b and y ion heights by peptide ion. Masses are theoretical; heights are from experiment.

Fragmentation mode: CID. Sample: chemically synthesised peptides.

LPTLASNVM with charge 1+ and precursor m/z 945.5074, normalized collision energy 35
312.19  4 (b3)
363.17  5 (y3)
425.28  6 (b4)
450.20  6 (y4)
496.31  20 (b5)
521.24  5 (y5)
583.34  7 (b6)
634.32  10 (y6)
697.39  34 (b7)
735.37  4 (y7)
796.46  100 (b8)
832.42  5 (y8)

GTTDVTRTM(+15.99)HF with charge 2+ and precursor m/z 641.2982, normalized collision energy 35
303.15  20 (y2)
375.15  6 (b4)
404.69  1 (y6^2+)
450.18  5 (y3)
454.23  16 (y7^2+)
474.22  6 (b5)
490.23  2 (b9^2+)
511.74  10 (y8^2+)
551.23  12 (y4)
558.76  100 (b10^2+)
562.26  30 (y9^2+)
575.27  4 (b6)
612.79  6 (y10^2+)
707.33  13 (y5)
731.37  17 (b7)
808.38  34 (y6)
832.42  10 (b8)
907.45  11 (y7)
979.45  35 (b9)
1022.47  7 (y8)
1116.51  2 (b10)
1123.52  3 (y9)

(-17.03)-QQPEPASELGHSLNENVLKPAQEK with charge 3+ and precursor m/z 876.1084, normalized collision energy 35
337.15  2 (b3)
466.19  2 (b4)
513.80  4 (y9^2+)
572.30  21 (y5)
578.32  1 (y10^2+)
634.28  3 (b6)
635.34  3 (y11^2+)
691.89  3 (y12^2+)
700.40  8 (y6)
721.32  60 (b7)
735.40  6 (y13^2+)
736.34  2 (b14^2+)
800.87  4 (b15^2+)
803.93  7 (y14^2+)
813.48  13 (y7)
832.44  17 (y15^2+)
857.89  1 (b16^2+)
888.98  7 (y16^2+)
907.42  12 (b17^2+)
912.55  2 (y8)
953.51  7 (y17^2+)
997.02  23 (y18^2+)
1026.59  3 (y9)
1028.01  2 (b19^2+)
1032.54  5 (y19^2+)
1081.07  100 (y20^2+)
1145.59  4 (y21^2+)
1155.64  2 (y10)
1157.52  3 (b11)
1194.11  16 (y22^2+)
1240.61  2 (b23^2+)
1269.68  2 (y11)
1357.64  2 (b13)
1471.68  1 (b14)
1600.72  1 (b15)

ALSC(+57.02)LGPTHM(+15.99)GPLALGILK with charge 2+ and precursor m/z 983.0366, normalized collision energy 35
373.28  7 (y3)
430.30  58 (y4)
432.19  6 (b4)
441.29  3 (y9^2+)
469.23  1 (b9^2+)
514.81  1 (y10^2+)
542.75  2 (b10^2+)
543.39  40 (y5)
545.28  12 (b5)
583.34  11 (y11^2+)
602.30  12 (b6)
614.42  33 (y6)
619.79  4 (b12^2+)
633.87  4 (y12^2+)
676.33  11 (b13^2+)
682.39  20 (y13^2+)
699.35  6 (b7)
710.90  62 (y14^2+)
711.85  22 (b14^2+)
727.51  8 (y7)
767.44  43 (y15^2+)
768.39  19 (b15^2+)
796.90  55 (b16^2+)
800.40  12 (b8)
824.56  29 (y8)
847.46  42 (y16^2+)
853.44  42 (b17^2+)
881.58  93 (y9)
890.98  63 (y17^2+)
909.98  34 (b18^2+)
937.46  85 (b9)
947.52  12 (y18^2+)
1028.62  58 (y10)
1084.49  43 (b10)
1141.51  19 (b11)
1165.68  41 (y11)
1238.57  5 (b12)
1266.72  5 (y12)
1351.65  32 (b13)
1363.78  74 (y13)
1420.80  100 (y14)
1422.69  58 (b14)
1533.88  13 (y15)
1535.77  49 (b15)
1592.79  13 (b16)
1693.91  1 (y16)
1705.88  34 (b17)
1780.94  2 (y17)
1818.96  8 (b18)

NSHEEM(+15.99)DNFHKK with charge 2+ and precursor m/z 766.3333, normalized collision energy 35
275.21  6 (y2)
339.14  7 (b3)
372.63  3 (b6^2+)
412.27  10 (y3)
430.15  2 (b7^2+)
468.18  20 (b4)
487.17  7 (b8^2+)
532.75  8 (y8^2+)
559.34  9 (y4)
560.70  9 (b9^2+)
597.23  22 (b5)
629.23  24 (b10^2+)
665.80  100 (y10^2+)
673.38  45 (y5)
693.28  87 (b11^2+)
709.31  26 (y11^2+)
744.26  89 (b6)
788.40  9 (y6)
859.29  28 (b7)
935.44  14 (y7)
973.33  5 (b8)
1064.48  22 (y8)
1120.40  12 (b9)
1193.53  21 (y9)
1257.46  19 (b10)
1330.58  2 (y10)
1385.55  6 (b11)

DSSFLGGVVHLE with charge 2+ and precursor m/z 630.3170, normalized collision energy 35
261.14  5 (y2)
290.10  2 (b3)
398.20  19 (y3)
412.24  1 (y8^2+)
437.17  10 (b4)
485.77  4 (y9^2+)
497.27  24 (y4)
500.25  5 (b10^2+)
529.29  6 (y10^2+)
550.25  39 (b5)
556.79  11 (b11^2+)
572.80  5 (y11^2+)
596.34  9 (y5)
607.27  16 (b6)
653.36  24 (y6)
664.29  4 (b7)
710.38  100 (y7)
763.36  14 (b8)
823.47  60 (y8)
862.43  16 (b9)
970.54  9 (y9)
999.49  12 (b10)
1057.57  4 (y10)
1112.57  6 (b11)

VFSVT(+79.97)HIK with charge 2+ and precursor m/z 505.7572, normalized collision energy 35
147.11  2 (y1)
247.14  30 (b2)
260.20  4 (y2)
334.18  12 (b3)
382.69  11 (y6^2+)
397.26  7 (y3)
456.22  48 (y7^2+)
578.27  7 (y4)
677.34  7 (y5)
751.32  2 (b6)
764.37  100 (y6)
864.40  14 (b7)
911.44  4 (y7)